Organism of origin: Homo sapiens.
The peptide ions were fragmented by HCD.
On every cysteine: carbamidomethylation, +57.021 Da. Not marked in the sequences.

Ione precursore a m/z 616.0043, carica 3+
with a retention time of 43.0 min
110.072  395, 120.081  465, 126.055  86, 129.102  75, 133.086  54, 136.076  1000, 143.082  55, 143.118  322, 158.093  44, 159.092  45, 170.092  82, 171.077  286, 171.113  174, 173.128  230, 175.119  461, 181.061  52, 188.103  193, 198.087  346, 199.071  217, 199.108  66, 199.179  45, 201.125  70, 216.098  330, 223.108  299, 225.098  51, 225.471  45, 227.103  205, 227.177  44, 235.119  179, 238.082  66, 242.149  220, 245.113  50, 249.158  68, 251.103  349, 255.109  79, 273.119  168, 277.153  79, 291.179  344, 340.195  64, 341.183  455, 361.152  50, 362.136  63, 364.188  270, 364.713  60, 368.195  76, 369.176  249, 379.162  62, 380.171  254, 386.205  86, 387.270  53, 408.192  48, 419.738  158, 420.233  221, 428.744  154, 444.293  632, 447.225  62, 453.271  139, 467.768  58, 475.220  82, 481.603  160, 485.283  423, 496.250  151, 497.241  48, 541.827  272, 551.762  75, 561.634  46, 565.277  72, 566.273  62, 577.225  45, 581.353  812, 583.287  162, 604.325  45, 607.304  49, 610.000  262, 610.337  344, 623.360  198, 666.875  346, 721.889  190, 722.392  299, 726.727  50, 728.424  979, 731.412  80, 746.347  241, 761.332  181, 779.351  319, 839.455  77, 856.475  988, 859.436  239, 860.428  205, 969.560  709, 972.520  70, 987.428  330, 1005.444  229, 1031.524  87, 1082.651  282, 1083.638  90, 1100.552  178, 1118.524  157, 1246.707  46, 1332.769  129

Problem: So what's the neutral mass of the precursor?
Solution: The m/z less the proton mass (1.00728), all multiplied by 3, is 1844.991 Da.

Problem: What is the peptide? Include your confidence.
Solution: QSGLQSYLLQFHGLVR
Chance of being right: 0.99

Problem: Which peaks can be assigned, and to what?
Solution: 175.119 [y1+] | 387.270 [y3+] | 444.293 [y4+] | 581.353 [y5+] | 291.179 [y5++] | 728.424 [y6+] | 364.713 [y6++] | 856.475 [y7+] | 428.744 [y7++] | 969.560 [y8+] | 485.283 [y8++] | 1082.651 [y9+] | 541.827 [y9++] | 623.360 [y10++] | 666.875 [y11++] | 216.098 [b2+] | 273.119 [b3+] | 386.205 [b4+] | 158.093 [y1-NH3+] | 839.455 [y7-NH3+] | 420.233 [y7-NH3++] | 722.392 [y12-NH3++] | 198.087 [b2-H2O+] | 199.071 [b2-NH3+] | 255.109 [b3-H2O+] | 368.195 [b4-H2O+] | 369.176 [b4-NH3+] | 496.250 [b5-H2O+] | 497.241 [b5-NH3+] | 583.287 [b6-H2O+] | 746.347 [b7-H2O+] | 859.436 [b8-H2O+] | 972.520 [b9-H2O+] | 188.103 [a2+] | 610.000 [p-H2O+++] | 143.118 [internal-GL-CO] | 171.113 [internal-GL] | 199.179 [internal-LL-CO] | 223.108 [internal-SY-CO] | 227.177 [internal-LL] | 242.149 [internal-LQ] | 249.158 [internal-YL-CO] | 251.103 [internal-SY] | 277.153 [internal-YL] | 361.152 [internal-QSY-H2O] | 364.188 [internal-SYL] | 379.162 [internal-QSY] | 110.072 [imm. H] | 120.081 [imm. F] | 136.076 [imm. Y] | 610.337 [p-H2O+++ isotope]